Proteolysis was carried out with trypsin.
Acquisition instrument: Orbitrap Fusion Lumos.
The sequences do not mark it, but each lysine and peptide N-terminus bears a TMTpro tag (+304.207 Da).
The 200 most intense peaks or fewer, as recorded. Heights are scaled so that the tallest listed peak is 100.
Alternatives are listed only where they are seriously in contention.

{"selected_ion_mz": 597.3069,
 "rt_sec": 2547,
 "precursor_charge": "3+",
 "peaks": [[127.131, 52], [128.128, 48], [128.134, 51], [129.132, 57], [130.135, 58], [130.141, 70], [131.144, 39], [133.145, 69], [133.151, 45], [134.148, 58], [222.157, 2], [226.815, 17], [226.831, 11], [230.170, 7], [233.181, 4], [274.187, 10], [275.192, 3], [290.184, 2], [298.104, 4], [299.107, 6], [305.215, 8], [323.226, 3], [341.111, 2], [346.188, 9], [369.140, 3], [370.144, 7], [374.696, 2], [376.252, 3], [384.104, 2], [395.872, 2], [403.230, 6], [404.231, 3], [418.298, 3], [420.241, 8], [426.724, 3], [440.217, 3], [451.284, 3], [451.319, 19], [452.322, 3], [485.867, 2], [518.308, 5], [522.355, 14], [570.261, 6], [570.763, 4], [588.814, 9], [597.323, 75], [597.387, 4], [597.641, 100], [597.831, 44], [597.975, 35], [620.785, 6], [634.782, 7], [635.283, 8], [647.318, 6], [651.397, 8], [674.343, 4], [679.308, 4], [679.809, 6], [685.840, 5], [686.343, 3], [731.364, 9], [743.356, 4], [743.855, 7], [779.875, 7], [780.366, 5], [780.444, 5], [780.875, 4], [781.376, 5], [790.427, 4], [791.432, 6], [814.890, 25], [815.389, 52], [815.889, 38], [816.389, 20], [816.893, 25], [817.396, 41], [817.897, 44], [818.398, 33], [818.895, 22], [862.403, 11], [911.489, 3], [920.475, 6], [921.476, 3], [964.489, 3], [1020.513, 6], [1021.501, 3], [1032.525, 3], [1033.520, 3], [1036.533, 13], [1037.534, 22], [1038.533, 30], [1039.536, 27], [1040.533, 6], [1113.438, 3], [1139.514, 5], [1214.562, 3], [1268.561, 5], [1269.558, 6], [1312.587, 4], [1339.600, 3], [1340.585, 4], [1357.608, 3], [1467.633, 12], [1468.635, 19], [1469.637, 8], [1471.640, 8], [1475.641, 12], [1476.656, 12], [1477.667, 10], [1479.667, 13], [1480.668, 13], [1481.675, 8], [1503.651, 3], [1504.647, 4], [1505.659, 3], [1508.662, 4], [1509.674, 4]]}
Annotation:
mz,ion
130.141,reporter
133.145,reporter
130.135,reporter
134.148,reporter
129.132,reporter
127.131,reporter
128.134,reporter
128.128,reporter
133.151,reporter
131.144,reporter
451.319,y1
522.355,y2
862.403,b5-NH3
346.188,b3(2+)
731.364,b4-NH3
305.215,cleaved tag
635.283,b8(2+) 13C
651.397,y3
420.241,b1
634.782,b8(2+)
1269.558,b8 13C
570.261,b7(2+)
780.444,y4
685.840,y9(2+)
1139.514,b7
1268.561,b8
570.763,b7(2+) 13C
674.343,b3-NH3
440.217,b5(2+)
686.343,y9(2+) 13C
911.489,y5
452.322,y1 13C
1339.600,b9
1214.562,y8
374.696,b4(2+)
First choice: DRN(deam)GMMEEAK (confidence 99%)
Monoisotopic mass: 1788.8996 Da
Error: -0.4 ppm
Intensity explained: 41%
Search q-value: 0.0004
Source protein: Protein translocase subunit SecD (secD, Q6MKZ2)
Residues: 359-368
Organism: Bdellovibrio bacteriovorus